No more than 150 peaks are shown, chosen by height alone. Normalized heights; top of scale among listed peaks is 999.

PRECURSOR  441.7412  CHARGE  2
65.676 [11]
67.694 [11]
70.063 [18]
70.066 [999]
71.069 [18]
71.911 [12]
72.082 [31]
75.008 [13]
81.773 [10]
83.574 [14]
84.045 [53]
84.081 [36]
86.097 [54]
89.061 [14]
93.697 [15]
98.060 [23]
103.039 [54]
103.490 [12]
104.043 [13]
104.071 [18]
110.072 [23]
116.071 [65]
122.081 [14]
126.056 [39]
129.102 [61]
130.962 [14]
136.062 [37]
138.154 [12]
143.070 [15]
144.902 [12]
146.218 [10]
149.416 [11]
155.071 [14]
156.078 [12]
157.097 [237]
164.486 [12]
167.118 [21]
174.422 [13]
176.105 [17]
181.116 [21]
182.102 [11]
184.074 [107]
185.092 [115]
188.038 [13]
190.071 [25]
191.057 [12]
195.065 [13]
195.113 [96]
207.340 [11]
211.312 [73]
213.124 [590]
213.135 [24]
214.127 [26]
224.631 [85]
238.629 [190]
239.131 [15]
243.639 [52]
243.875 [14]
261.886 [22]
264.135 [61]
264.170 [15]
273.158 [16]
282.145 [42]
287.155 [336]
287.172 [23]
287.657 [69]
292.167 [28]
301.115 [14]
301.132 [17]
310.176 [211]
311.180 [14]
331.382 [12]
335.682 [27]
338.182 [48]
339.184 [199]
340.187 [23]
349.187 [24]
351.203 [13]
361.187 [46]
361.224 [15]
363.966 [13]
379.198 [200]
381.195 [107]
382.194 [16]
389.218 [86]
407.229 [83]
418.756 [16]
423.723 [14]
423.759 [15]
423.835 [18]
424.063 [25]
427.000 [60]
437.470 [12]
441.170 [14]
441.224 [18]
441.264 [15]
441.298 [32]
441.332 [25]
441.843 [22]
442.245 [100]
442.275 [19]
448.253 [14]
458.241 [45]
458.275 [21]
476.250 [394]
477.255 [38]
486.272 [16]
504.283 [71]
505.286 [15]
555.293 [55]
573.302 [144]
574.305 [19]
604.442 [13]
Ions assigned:
ion	m/z
y1	116.07
y2	213.12
y3	310.18
y4	407.23
y5	504.28
b2	185.09
b3	282.15
b4	379.20
b5	476.25
b6	573.30
y1-H2O	98.06
y2-H2O	195.11
y3-H2O	292.17
y4-H2O	389.22
b3-H2O	264.14
b4-H2O	361.19
b5-H2O	458.24
b6-H2O	555.29
a2	157.10
a4	351.20
a5	448.25
internal PPPPP	486.27
imm P	70.07
imm P isotope	71.07
y2 isotope	214.13
y3 isotope	311.18
b5 isotope	477.26
y5 isotope	505.29
b6 isotope	574.31
Match: SPPPPPPPP - 0.98
Theoretical neutral mass: 881.4647 Da | Mass error: +3.6 ppm | Backbone bonds with an ion: 7 of 8 | Precursor neutral mass: 881.468 Da | Termini: one end was not made by the enzyme | Order not shown by the fragments: S1-P2

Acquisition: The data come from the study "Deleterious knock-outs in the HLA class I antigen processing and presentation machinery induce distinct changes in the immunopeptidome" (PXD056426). Sample: Homo sapiens. Recorded for this sample: strain: HAP1; material: cultured cells; extract: HLA class I immunopeptides (W6/32 immunoprecipitation). The proteins were cleaved with trypsin. Measured on Q Exactive HF (HCD).